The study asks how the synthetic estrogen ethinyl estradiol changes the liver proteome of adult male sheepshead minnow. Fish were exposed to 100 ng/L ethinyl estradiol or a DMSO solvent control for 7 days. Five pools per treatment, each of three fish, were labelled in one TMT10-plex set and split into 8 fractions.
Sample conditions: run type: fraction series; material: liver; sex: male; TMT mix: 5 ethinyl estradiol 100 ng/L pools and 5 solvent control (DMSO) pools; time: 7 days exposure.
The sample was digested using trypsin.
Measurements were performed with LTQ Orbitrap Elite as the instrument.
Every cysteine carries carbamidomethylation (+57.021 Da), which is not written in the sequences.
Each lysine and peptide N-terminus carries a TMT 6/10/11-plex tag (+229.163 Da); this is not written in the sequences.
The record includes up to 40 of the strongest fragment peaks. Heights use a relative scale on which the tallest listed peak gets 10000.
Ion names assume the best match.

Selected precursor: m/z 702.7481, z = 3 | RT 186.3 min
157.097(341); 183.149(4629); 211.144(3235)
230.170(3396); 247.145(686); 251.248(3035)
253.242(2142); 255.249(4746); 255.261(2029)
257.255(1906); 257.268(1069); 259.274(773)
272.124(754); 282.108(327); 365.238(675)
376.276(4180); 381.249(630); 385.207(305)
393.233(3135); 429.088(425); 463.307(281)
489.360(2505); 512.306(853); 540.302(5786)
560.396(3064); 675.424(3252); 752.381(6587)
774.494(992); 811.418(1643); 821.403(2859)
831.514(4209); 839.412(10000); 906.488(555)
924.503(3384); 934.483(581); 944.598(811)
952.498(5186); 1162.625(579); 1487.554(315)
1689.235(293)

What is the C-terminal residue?
K (lysine).

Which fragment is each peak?
157.097 int. GV, 183.149 int. IP-28, 211.144 int. IP, 230.170 whole tag, 272.124 int. GVD, 365.238 a1, 376.276 y1, 381.249 int. PLIG, 385.207 int. IGVD, 393.233 b1, 489.360 y2, 512.306 a2, 540.302 b2, 560.396 y3, 675.424 y4, 752.381 b4, 774.494 y5, 811.418 a5, 821.403 b5-18, 831.514 y6, 839.412 b5, 924.503 a6, 934.483 b6-18, 944.598 y7, 952.498 b6, 1162.625 b8

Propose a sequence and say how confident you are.
YFPDSIPLIGVDALK
Probability: 99%
Also possible: none found

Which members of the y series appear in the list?
y1, y2, y3, y4, y5, y6 and y7.

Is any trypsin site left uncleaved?
None present.

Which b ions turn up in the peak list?
b1, b2, b4, b5, b6 and b8.